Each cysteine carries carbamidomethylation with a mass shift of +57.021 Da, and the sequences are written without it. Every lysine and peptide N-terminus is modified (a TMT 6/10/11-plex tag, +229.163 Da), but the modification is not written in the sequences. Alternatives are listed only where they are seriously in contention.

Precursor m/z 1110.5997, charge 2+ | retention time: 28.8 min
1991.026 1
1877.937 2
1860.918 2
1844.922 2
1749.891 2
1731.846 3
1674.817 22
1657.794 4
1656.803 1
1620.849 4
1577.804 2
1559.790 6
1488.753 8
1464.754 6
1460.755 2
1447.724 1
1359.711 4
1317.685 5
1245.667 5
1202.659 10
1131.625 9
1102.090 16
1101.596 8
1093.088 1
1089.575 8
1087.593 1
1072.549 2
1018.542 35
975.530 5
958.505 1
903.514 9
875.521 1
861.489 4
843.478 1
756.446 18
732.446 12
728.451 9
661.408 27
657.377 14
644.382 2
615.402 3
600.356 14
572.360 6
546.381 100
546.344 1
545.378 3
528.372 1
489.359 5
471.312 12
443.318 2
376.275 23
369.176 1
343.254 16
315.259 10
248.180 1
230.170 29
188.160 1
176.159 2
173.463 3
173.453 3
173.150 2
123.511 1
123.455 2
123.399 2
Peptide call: IQEGVFDINNEAN[Deamidated]GIK (very high)
Mods: deamidation on N13 | Intensity explained: 94% | Bond coverage: 15 of 15 | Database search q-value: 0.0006 | From protein: Ras-related protein Rab-2A (RAB2A, P61019) | Organism: Homo sapiens | Residues the ladder does not order: none
Annotation: 230.170: intact tag, 315.259: a1, 343.254: b1, 376.275: y1, 443.318: a2, 471.312: b2, 489.359: y2, 528.372: y3-H2O, 546.381: y3, 572.360: a3, 600.356: b3, 644.382: y4-NH3, 657.377: b4, 661.408: y4, 728.451: a5, 732.446: y5, 756.446: b5, 843.478: y6-H2O, 861.489: y6, 875.521: a6, 903.514: b6, 958.505: y7-NH3, 975.530: y7, 1018.542: b7, 1072.549: y8-NH3, 1089.575: y8, 1101.596: prec-H2O^2, 1102.090: prec-NH3^2, 1131.625: b8, 1202.659: y9, 1245.667: b9, 1317.685: y10, 1359.711: b10, 1447.724: y11-NH3, 1460.755: a11, 1464.754: y11, 1488.753: b11, 1559.790: b12, 1620.849: y13, 1656.803: b13-H2O, 1657.794: b13-NH3, 1674.817: b13, 1731.846: b14, 1749.891: y14, 1844.922: b15, 1860.918: y15-NH3, 1877.937: y15

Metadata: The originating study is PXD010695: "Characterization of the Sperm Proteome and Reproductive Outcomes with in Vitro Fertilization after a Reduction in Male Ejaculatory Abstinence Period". The sample was taken from Homo sapiens. Experimental condition: material: sperm from semen; clinical group: normal. The proteins were cleaved with trypsin. Acquisition details: instrument Orbitrap Fusion, fragmentation HCD.